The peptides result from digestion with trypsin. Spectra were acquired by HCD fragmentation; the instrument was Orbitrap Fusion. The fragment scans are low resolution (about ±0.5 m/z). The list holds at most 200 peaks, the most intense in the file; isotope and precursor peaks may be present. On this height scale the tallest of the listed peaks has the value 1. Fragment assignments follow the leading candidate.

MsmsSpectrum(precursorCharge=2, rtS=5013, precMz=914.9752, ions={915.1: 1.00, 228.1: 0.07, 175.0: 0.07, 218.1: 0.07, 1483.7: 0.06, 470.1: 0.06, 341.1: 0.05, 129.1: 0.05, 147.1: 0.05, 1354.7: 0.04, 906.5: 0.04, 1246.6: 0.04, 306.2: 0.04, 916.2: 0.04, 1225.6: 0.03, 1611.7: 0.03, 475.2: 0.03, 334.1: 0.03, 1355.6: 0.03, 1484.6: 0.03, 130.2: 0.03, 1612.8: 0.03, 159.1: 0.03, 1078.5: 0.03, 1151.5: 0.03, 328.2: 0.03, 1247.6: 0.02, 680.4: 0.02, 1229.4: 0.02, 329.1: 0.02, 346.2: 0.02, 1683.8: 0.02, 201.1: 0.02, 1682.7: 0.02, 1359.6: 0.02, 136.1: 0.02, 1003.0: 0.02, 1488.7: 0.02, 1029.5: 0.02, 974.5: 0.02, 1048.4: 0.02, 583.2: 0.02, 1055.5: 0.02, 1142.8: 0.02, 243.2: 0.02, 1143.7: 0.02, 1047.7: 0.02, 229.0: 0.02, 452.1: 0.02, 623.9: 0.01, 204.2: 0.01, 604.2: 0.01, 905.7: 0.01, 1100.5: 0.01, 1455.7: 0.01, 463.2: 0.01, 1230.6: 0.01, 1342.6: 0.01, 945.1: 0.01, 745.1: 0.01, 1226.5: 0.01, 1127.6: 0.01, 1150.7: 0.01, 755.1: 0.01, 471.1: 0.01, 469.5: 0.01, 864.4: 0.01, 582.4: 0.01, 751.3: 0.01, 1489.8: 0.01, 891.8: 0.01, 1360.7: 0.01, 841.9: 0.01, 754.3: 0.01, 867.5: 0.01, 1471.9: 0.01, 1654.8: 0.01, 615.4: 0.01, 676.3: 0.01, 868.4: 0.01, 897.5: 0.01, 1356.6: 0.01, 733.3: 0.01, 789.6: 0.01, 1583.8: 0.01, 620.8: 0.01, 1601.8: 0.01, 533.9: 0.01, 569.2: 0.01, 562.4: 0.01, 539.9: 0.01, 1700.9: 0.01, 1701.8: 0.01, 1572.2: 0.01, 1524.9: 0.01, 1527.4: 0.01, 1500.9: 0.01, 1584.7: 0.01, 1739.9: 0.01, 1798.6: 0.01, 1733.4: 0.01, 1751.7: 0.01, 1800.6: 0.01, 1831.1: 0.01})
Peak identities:
ion	m/z
y1	147.1
y2	218.1
b2	228.1
y3-H2O	328.2
b3	341.1
y3	346.2
b4-H2O	452.1
b4	470.1
b4 isotope	471.1
y4	475.2
b9++	539.9
b5	583.2
y5	604.2
y10++	623.9
y6-H2O	733.3
y12++	745.1
y6	751.3
b14++	841.9
y7	864.4
parent-H2O++	905.7
b9	1078.5
b10	1225.6
b10 isotope	1226.5
y10	1246.6
y10 isotope	1247.6
y11-NH3	1342.6
b11	1354.7
b11 isotope	1355.6
y11	1359.6
y11 isotope	1360.7
a12	1455.7
b12	1483.7
b12 isotope	1484.6
y12	1488.7
y12 isotope	1489.8
y13-H2O	1583.8
y13-H2O isotope	1584.7
y13	1601.8
b13	1611.7
b13 isotope	1612.8
b14	1682.7
b14 isotope	1683.8
Possible sequences:
- (+27.99)-QALELPRELFEEQAK (strong, 90%)
Modified residues: formylation on the N-terminus; Calculated mass: 1827.9367 Da; Bond coverage: 11 of 14; Order taken from the database: Q1-A2, P6-E8